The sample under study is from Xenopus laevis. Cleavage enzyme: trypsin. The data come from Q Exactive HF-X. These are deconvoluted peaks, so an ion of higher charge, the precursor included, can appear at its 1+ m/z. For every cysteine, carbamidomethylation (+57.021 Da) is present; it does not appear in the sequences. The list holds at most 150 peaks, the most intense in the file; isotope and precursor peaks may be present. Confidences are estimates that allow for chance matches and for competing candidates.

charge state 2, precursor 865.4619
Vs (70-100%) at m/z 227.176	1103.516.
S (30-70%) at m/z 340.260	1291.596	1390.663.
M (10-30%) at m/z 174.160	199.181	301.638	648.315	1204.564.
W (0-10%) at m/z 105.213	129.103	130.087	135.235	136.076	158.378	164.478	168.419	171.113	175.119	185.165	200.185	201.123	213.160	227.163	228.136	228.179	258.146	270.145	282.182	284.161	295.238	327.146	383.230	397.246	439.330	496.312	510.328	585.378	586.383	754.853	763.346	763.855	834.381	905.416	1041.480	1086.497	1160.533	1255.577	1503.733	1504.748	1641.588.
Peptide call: LLIVSTPTAADFYYR
Conf.: firm
Other contenders: n/a
Mods: none | Monoisotopic mass: 1728.9087 Da | Share of listed intensity explained: 78% | Cleavages seen: 10 of 14 | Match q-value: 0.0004 | Precursor neutral mass: 1728.909 Da | Order taken from the database: P7-T8, F12-Y14
Assigned peaks: imm. Y = 136.076, y1+ = 175.119, int IV-CO = 185.165, a2+ = 199.181, a2+ isotope = 200.185, int IV = 213.160, b2+ = 227.176, b2+ isotope = 228.179, int PTA = 270.145, b3+ = 340.260, b4+ = 439.330, y4+ = 648.315, y5+ = 763.346, y6+ = 834.381, y7+ = 905.416, y9-NH3+ = 1086.497, y9+ = 1103.516, y10+ = 1204.564, y11+ = 1291.596, y12+ = 1390.663